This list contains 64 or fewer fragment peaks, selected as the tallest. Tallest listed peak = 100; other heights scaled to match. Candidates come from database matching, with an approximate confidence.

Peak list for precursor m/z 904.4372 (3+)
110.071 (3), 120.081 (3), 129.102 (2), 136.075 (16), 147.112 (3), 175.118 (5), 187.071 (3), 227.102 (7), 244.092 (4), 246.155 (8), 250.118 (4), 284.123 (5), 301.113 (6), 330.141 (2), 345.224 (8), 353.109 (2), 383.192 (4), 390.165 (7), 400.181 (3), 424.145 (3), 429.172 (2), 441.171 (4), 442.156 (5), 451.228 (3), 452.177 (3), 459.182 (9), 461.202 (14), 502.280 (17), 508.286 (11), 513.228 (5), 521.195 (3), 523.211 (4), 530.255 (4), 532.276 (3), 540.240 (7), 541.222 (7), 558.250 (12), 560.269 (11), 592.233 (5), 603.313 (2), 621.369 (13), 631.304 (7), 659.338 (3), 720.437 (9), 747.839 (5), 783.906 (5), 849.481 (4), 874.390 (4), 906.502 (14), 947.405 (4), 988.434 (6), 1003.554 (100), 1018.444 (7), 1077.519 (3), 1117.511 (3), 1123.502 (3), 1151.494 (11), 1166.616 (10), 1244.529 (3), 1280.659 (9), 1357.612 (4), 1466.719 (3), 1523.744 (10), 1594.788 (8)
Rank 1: ASN[+0.9840]GQVPEYAVAGGENYPGEVLYVAR
Estimated confidence: moderate, 75%
Alternative assignments: ASNGQ[+0.9840]VPEYAVAGGENYPGEVLYVAR (very low, 25%)
Precursor neutral mass: 2710.290 Da
Labelled peaks under the best match:
immonium Y: 136.075
y1: 175.118
int(GE): 187.071
int(PE): 227.102
int(EN): 244.092
y2: 246.155
int(PGE): 284.123
int(N[+0.9840]GQ): 301.113
y3: 345.224
int(PGEV): 383.192
int(PEY): 390.165
int(N[+0.9840]GQV): 400.181
b5-18: 441.171
b5-17: 442.156
b5: 459.182
int(PEYA): 461.202
y9^2: 502.280
y4: 508.286
a6: 530.255
b6-18: 540.240
b6-17: 541.222
b6: 558.250
int(PEYAV): 560.269
y5: 621.369
int(PEYAVA): 631.304
int(PGEVLY): 659.338
y6: 720.437
y7: 849.481
y8: 906.502
b9: 947.405
y9: 1003.554
b10: 1018.444
y20^2: 1077.519
b11: 1117.511
y10: 1166.616
y11: 1280.659
y13: 1466.719
y14: 1523.744
y15: 1594.788

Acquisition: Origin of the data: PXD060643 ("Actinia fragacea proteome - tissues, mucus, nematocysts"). In terms of species, the sample is from Actinia fragacea. Conditions of this sample: material: nematocysts; extract: SDT buffer protein extract, trypsin digest. Cleaved with trypsin. Spectra from Q Exactive HF.